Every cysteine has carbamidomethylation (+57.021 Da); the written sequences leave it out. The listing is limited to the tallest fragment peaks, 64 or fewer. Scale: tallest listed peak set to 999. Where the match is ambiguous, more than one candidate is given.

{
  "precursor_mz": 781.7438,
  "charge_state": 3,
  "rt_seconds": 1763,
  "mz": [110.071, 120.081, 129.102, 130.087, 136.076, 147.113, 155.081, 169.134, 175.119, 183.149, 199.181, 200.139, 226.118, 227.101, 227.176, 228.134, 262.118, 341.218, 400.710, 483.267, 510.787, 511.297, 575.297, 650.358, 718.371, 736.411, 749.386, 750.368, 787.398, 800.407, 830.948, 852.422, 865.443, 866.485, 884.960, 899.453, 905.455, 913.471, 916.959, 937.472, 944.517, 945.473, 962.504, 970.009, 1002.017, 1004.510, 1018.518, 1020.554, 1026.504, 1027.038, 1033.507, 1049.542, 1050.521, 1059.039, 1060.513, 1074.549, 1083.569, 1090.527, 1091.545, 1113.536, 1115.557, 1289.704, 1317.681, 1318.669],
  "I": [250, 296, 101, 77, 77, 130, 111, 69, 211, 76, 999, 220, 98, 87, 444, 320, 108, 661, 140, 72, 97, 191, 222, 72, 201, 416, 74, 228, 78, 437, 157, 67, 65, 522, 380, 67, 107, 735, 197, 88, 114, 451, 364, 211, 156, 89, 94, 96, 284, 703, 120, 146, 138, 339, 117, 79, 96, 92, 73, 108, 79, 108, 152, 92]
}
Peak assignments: no assignments
Assignment: no reliable match
Measured neutral mass: 2342.210 Da

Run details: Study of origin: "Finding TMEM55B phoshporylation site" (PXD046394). Sample organism: Homo sapiens. Experimental condition: strain: U2OS; material: cells; genotype: TMEM55B wild type-GFP expression (adenovirus); extract: GFP pull-down, gel band, chymotrypsin digest. Mass spectrometer Orbitrap Fusion Lumos, fragmentation HCD.